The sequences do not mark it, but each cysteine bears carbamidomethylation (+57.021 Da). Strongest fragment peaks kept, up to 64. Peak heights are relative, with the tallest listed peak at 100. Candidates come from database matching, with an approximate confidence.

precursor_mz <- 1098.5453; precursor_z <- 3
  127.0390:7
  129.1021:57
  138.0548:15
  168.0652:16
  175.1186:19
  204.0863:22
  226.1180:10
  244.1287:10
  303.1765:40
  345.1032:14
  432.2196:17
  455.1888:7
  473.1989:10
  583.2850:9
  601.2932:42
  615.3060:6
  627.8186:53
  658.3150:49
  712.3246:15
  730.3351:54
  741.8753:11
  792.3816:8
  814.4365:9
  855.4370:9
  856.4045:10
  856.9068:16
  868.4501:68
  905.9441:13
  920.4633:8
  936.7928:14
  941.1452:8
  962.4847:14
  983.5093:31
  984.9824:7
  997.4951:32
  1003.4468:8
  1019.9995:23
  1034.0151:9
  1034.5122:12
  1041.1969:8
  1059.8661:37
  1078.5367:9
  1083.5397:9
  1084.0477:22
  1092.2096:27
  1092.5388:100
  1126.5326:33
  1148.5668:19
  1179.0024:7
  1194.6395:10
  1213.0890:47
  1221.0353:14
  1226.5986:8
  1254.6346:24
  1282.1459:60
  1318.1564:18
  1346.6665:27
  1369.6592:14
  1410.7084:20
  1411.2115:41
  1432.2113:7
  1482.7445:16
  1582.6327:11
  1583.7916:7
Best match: DGGDKKEPTQAVVEEQVLDKEEPLPEEQR picked at isotope +1
Confidence in the match: 90%
Chemical formula: C139H226N38O54
Cleavages seen: 19 of 28
Protein's organism: Homo sapiens
Observed mass: 3292.614 Da (M+1 peak)
Labelled peaks:
* 175.1186 = y1+
* 244.1287 = int DK
* 303.1765 = y2+
* 345.1032 = b4+
* 432.2196 = y3+
* 455.1888 = b5-H2O+
* 473.1989 = b5+
* 583.2850 = b6-H2O+
* 601.2932 = b6+
* 627.8186 = y10++
* 658.3150 = y5+
* 712.3246 = b7-H2O+
* 730.3351 = b7+
* 741.8753 = y12++
* 792.3816 = b15++
* 855.4370 = y14++
* 856.4045 = b16++
* 856.9068 = b16++ 13C
* 868.4501 = y7+
* 905.9441 = b17++
* 962.4847 = b18++
* 997.4951 = y8+
* 1019.9995 = b19++
* 1034.0151 = y17++
* 1034.5122 = y17++ 13C
* 1059.8661 = y28+++
* 1083.5397 = y18++
* 1084.0477 = b20++
* 1092.2096 = prec-H2O+++
* 1092.5388 = prec-NH3+++
* 1126.5326 = y9+
* 1148.5668 = b21++
* 1213.0890 = b22++
* 1226.5986 = b12+
* 1254.6346 = y10+
* 1282.1459 = y22++
* 1318.1564 = b24++
* 1346.6665 = y23++
* 1369.6592 = y11+
* 1410.7084 = y24++
* 1411.2115 = y24++ 13C
* 1482.7445 = y12+

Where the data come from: Sample species: Homo sapiens. Sample conditions: method: strong cation exchange fractionation; extract: strong cation exchange peptide fraction; fraction: SCX fraction 4. The peptides come from proteins digested with trypsin. MS/MS fragmentation: HCD.